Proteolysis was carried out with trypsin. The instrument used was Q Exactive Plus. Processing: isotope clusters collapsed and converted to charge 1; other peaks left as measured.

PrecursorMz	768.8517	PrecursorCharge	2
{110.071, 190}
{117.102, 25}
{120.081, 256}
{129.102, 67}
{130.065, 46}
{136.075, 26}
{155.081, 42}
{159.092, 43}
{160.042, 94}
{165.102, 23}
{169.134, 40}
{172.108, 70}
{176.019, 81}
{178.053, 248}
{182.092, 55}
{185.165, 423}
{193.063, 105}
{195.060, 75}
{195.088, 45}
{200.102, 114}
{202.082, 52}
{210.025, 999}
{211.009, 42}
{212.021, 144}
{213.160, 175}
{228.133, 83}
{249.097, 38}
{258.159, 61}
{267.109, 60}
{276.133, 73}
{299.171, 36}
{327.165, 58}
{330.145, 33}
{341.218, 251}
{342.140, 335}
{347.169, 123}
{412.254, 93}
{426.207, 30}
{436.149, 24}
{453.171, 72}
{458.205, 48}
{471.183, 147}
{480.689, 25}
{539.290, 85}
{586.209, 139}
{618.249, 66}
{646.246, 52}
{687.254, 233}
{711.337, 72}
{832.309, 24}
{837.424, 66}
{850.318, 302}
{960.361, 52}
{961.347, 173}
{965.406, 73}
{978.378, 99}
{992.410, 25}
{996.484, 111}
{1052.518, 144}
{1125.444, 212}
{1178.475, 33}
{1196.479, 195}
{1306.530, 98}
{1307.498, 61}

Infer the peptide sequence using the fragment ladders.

The neutral mass is 1535.689 Da for the 2+ precursor at m/z 768.8517.

y ions, from the C-terminus, starting at water plus a proton (19.018):
y(n) 342.140: +323.122 = maybe H + W; order not shown
y(n) 471.183: +129.043 = E
y(n) 586.209: +115.026 = D
y(n) 687.254: +101.045 = T
y(n) 850.318: +163.064 = Y
y(n) 978.378: +128.060 = Q
y(n) 1125.444: +147.066 = F
y(n) 1196.479: +71.035 = A
MH+ minus the last y ion: 340.22 = residues left unassigned

We read the b series from the N-terminus, starting from a proton (1.007):
b2 213.160: +212.153 = maybe L/I + V; order not shown
b3 341.218: +128.058 = Q
b4 412.254: +71.036 = A

So far the sequence reads [212.153 Da]QAFQYTDE[323.122 Da], with masses in place of the unread parts.

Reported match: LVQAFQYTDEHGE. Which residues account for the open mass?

Gap 212.153 -> LV (212.152)
Gap 323.122 -> HGE (323.123)
Peptide mass: 1535.689 Da (calculated).

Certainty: firm, 99%
Peak identities: 110.071 is Imm-H; 120.081 is Imm-F; 136.075 is Imm-Y; 172.108 is internal QA-CO; 185.165 is a2; 195.088 is internal HG; 200.102 is internal QA; 213.160 is b2; 228.133 is internal VQ; 249.097 is internal EH-H2O; 267.109 is internal EH; 276.133 is internal FQ; 299.171 is internal VQA; 341.218 is b3; 342.140 is y3; 347.169 is internal QAF; 412.254 is b4; 453.171 is y4-H2O; 471.183 is y4; 480.689 is y8-H2O++; 586.209 is y5; 687.254 is y6; 832.309 is y7-H2O; 850.318 is y7; 960.361 is y8-H2O; 961.347 is y8-NH3; 978.378 is y8; 1125.444 is y9; 1178.475 is y10-H2O; 1196.479 is y10; 1306.530 is y11-H2O